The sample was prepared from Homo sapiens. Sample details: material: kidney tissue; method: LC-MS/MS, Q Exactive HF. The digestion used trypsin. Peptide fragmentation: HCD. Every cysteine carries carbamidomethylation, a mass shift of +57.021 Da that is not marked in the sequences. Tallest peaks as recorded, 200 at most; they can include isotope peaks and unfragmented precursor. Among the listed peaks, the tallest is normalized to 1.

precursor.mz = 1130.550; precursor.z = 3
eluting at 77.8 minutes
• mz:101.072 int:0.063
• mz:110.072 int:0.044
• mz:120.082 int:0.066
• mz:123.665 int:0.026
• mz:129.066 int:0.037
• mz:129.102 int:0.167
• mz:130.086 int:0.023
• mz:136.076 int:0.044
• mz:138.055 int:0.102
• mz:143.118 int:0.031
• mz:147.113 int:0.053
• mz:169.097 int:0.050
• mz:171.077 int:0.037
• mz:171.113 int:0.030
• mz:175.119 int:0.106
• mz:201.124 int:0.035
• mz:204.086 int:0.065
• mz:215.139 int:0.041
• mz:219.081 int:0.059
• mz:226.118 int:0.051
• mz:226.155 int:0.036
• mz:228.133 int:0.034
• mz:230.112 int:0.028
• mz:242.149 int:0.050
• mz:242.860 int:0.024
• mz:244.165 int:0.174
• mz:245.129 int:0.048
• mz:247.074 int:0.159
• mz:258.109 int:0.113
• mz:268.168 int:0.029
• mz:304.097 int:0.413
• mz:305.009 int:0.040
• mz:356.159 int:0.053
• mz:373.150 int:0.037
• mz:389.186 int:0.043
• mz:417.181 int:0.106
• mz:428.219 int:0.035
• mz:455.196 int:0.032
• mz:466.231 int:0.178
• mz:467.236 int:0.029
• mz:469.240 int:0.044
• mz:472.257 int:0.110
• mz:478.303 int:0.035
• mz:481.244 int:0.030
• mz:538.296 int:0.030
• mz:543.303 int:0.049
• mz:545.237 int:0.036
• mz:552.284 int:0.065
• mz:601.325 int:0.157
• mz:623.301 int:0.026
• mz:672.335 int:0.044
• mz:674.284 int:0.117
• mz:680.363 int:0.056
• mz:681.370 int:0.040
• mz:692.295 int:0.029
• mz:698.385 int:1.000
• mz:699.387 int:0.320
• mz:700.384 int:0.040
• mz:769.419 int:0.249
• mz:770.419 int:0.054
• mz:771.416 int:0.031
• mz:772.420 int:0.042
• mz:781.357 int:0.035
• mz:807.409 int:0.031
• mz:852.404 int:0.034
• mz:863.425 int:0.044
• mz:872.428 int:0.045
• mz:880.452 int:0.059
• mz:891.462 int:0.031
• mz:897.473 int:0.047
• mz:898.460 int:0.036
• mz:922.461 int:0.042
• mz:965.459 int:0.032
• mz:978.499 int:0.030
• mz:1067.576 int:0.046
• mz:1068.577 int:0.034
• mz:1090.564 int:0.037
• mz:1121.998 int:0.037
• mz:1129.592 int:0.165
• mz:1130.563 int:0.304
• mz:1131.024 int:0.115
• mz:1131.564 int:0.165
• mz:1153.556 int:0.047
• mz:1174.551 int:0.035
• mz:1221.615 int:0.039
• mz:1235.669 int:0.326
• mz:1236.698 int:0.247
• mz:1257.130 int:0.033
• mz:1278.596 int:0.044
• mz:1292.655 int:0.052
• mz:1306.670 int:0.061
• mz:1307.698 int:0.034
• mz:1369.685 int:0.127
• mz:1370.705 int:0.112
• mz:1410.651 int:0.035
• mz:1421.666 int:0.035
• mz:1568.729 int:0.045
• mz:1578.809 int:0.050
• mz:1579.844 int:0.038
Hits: {"DMGLQEMAGQLQAATHQGSGAAPAGIQAPPQSAAK isolated at M+1": "90%"}
Modified residues: none | Bond coverage: 16 of 34 | Protein: Apoptosis-associated speck-like protein containing a CARD (PYCARD, Q9ULZ3) | Organism: Homo sapiens | Observed mass: 3388.628 Da (M+1 peak) | Order taken from the database: D1-M2, G9-T15, H16-Q17, G18-A22, P23-A24, G25-I26, P30-A34
Fragment matches: 101.072 = imm Q, 110.072 = imm H, 129.066 = int(AG), 129.102 = y1-H2O, 130.086 = y1-NH3, 143.118 = int(GL-CO), 147.113 = y1, 169.097 = int(AP), 171.113 = int(GL), 201.124 = y2-NH3, 219.081 = a2, 226.118 = int(PQ), 230.112 = int(SAA), 242.149 = int(LQ), 247.074 = b2, 258.109 = int(QE), 304.097 = b3, 389.186 = a4, 417.181 = b4, 538.296 = int(PAGIQA), 545.237 = b5, 601.325 = y6, 674.284 = b6, 680.363 = y7-H2O, 681.370 = y7-H2O M+1, 698.385 = y7, 699.387 = y7 M+1, 769.419 = y8, 770.419 = y8 M+1, 880.452 = y9-NH3, 897.473 = y9, 922.461 = y20++, 1067.576 = y11, 1068.577 = y11 M+1, 1235.669 = y13, 1257.130 = y27++, 1292.655 = y28++, 1578.809 = y18